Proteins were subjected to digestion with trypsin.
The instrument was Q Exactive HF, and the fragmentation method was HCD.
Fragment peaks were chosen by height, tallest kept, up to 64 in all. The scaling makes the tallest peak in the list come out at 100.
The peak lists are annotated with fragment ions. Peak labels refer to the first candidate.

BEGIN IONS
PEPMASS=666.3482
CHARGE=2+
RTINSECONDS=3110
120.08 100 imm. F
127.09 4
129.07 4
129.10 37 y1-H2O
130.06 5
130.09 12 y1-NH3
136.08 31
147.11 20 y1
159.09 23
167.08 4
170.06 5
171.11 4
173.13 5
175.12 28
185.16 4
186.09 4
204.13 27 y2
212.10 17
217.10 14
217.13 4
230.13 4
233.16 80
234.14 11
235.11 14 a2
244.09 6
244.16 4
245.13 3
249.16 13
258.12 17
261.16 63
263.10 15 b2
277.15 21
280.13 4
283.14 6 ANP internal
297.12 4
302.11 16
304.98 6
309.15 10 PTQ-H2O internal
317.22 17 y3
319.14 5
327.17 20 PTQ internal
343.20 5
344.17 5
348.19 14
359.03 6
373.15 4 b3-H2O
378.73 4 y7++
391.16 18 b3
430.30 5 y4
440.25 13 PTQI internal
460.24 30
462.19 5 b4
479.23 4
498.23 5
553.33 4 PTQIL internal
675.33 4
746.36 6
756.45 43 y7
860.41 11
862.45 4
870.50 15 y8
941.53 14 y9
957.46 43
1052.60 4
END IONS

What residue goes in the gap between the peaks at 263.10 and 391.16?
Peak-to-peak difference 128.06; matches glutamine (Q), residue mass 128.06.

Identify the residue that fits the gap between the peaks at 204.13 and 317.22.
That is a gap of 113.09, so it matches leucine or isoleucine (L/I) (residue mass 113.08).

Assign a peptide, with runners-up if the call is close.
FDQANPTQILGK [0.99]